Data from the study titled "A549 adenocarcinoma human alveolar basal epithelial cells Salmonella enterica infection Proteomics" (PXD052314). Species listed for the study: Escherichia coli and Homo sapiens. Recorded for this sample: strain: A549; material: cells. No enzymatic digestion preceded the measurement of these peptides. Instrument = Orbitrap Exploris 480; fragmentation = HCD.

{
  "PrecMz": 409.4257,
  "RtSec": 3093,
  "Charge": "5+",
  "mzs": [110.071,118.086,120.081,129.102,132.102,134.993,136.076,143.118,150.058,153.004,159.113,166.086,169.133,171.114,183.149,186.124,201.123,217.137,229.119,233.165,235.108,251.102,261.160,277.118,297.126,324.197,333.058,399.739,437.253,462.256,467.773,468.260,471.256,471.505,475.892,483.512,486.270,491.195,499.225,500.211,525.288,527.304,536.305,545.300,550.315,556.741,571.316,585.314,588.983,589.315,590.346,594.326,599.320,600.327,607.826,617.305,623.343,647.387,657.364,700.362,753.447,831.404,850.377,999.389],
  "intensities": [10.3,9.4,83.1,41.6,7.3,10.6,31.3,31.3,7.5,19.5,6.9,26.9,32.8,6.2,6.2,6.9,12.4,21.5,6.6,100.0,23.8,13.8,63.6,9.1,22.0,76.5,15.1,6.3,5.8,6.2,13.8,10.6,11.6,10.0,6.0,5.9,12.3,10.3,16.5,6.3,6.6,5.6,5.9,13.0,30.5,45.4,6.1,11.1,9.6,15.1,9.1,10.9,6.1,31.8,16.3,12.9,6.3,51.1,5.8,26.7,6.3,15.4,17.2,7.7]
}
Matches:
- LMERLSVDYGKKSKLEF - 90%
PTMs: none; Share of listed intensity explained: 24%; Bond coverage: 7 of 16; Order not shown by the fragments: L1-M2, E3-S6, Y9-K12, K14-E16
Assignments: 120.081 = immonium F, 136.076 = immonium Y, 166.086 = y1, 217.137 = a2, 277.118 = y2-H2O, 486.270 = int. ERLS, 536.305 = y4, 550.315 = y9 2+, 599.320 = y10-NH3 2+, 600.327 = y15 3+, 607.826 = y10 2+, 623.343 = y5, 657.364 = y11 2+